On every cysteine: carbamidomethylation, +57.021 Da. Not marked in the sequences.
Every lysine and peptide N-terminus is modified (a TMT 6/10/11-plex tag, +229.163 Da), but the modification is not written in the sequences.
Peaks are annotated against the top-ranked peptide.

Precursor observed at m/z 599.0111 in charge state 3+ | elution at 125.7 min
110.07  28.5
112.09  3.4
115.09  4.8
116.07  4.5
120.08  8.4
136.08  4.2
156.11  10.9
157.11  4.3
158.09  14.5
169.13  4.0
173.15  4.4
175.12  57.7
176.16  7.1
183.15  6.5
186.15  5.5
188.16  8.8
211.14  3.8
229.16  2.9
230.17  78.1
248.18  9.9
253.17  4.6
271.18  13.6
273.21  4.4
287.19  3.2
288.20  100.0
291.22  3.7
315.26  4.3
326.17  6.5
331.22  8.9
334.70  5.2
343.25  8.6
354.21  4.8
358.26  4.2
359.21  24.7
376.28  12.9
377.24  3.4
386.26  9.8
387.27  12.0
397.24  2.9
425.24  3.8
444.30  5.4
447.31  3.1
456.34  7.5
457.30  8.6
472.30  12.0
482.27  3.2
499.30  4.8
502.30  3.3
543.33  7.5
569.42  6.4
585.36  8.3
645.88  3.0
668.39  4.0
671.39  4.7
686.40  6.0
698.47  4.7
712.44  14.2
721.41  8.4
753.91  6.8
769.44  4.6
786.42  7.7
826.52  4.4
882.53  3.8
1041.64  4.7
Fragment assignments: y1 = 175.12, y2 = 288.20, y3 = 387.27, y4 = 502.30, y6 = 712.44, b1 = 287.19, b2 = 386.26, b3 = 457.30, b4 = 585.36, b5 = 686.40, y1-H2O = 157.11, y1-NH3 = 158.09, y2-NH3 = 271.18, b5-H2O = 668.39, b6-CH4SO = 769.44, b7-CH4SO = 882.53, a2 = 358.26, int(PI-CO) = 183.15, int(PI) = 211.14, int(PID) = 326.17, int(PIDV) = 425.24, imm(H) = 110.07, imm(R-NH3) = 112.09, whole tag = 230.17
Rank 1: GVAQTM(+15.99)LHPIDVLR (confidence 0.99)
Modifications: oxidation on M6
Monoisotopic mass: 1794.0025 Da
Cleavages seen: 10 of 13
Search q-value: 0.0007
Order not shown by the fragments: M6-H8, P9-I10

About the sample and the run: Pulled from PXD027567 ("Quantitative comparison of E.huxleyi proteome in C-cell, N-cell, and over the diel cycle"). Organism: Emiliania huxleyi. Cleaved with trypsin. Fragmentation by HCD; spectra measured on Q Exactive HF.